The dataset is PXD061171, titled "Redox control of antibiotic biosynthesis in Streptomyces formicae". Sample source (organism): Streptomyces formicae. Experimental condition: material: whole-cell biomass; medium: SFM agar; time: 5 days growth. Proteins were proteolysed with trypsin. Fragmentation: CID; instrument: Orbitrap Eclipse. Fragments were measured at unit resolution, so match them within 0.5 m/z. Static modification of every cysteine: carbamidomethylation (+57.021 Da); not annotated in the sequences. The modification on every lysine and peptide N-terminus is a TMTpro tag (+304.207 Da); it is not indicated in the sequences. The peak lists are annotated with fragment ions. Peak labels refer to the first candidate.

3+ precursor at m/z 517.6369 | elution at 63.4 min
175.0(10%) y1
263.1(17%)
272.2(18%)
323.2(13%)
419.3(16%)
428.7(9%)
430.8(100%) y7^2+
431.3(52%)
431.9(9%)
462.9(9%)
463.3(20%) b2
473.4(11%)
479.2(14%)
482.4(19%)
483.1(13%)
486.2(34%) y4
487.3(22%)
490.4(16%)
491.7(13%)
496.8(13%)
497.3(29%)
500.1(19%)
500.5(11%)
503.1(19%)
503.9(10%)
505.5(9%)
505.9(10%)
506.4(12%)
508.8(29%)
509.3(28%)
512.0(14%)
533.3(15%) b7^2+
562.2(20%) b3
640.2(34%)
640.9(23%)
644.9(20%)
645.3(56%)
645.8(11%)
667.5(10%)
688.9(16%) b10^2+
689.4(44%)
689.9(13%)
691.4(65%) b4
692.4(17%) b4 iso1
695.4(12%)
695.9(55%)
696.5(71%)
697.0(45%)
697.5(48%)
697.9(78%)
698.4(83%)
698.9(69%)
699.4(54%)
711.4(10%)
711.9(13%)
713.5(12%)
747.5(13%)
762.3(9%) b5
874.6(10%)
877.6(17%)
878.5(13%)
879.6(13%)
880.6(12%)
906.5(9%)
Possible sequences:
1. SAVEAFRPLTR (confidence 0.90)
PTMs: only the fixed ones | Calculated monoisotopic mass: 1549.8901 Da | Matched intensity: 19% | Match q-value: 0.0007 | Source protein: S-adenosyl-L-methionine-dependent methyltransferase (KY5_0224, A0A291Q0X5) | Residues: 215-225 | Neutral mass: 1549.889 Da